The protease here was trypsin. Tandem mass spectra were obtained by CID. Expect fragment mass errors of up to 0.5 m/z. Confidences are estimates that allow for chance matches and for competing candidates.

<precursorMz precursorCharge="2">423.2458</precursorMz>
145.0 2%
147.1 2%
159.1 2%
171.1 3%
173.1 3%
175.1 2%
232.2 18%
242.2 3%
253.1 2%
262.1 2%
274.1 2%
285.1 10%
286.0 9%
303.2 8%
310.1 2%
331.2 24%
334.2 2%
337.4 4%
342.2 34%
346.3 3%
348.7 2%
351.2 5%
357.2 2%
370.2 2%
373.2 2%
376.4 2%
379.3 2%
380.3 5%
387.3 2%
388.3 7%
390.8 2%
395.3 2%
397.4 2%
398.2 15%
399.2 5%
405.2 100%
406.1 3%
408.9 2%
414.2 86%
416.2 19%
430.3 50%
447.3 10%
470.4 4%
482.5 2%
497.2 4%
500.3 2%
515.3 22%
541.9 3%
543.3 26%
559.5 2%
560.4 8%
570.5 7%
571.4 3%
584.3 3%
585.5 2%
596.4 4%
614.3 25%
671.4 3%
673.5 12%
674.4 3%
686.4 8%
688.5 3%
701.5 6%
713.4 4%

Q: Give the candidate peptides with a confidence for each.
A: GSSAIVVGR, probability 99%

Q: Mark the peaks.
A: b2 = 145.0, y1 = 175.1, y2 or b3 = 232.2, b4-H2O = 285.1, b4 = 303.2, y3 = 331.2, y7-H2O++ = 342.2, y7++ = 351.2, b5-H2O = 398.2, b5-H2O iso1 = 399.2, p-H2O++ = 414.2, b5 = 416.2, y4 = 430.3, b6-H2O = 497.2, b6 = 515.3, y5 = 543.3, y6 or b7 = 614.3, b8 = 671.4

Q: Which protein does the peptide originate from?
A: Orotidine 5'-phosphate decarboxylase (pyrF, P25971), residues 207 to 215.

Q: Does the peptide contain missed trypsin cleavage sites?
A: No missed sites.

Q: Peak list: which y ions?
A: y1, y3, y4, y5 and y7.